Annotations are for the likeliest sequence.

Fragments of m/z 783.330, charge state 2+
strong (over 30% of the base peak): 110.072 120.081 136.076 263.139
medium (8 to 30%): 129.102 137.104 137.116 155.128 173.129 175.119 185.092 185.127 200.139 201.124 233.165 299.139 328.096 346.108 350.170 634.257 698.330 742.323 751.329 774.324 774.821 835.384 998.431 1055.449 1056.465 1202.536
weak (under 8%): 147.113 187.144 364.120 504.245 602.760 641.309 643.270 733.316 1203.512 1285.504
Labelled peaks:
263.139,y(2) +PF
350.170,y(3) +S
504.245,y(5) +GP
641.309,y(6) +H
698.330,y(7) +G
835.384,y(8) +H
998.431,y(9) +Y
1055.449,y(10) +G
1202.536,y(11) +F
364.120,b(3) +ESM[Oxidation]
346.108,b(3)-H2O
1285.504,b(12)-H2O
751.329,parent-CH4SO++
774.324,parent-H2O++
774.821,parent-NH3++
185.092,internal PS
110.072,Imm-H
120.081,Imm-F
136.076,Imm-Y
Putative peptide: ESM[Oxidation]FGYHGHGPSPF [firm]
Mods: oxidation on M3
Formula: C71H92N18O21S
Bonds covered: 9 of 13
Protein's organism: Homo sapiens
Observed mass: 1564.645 Da
Order not shown by the fragments: E1-M3, G10-P11, P13-F14

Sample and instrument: Taxon: Homo sapiens. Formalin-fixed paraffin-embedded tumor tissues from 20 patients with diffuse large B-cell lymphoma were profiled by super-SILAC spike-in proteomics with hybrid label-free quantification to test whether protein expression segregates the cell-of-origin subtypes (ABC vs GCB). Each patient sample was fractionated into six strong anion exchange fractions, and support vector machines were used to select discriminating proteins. For these spectra the fragmentation method was HCD.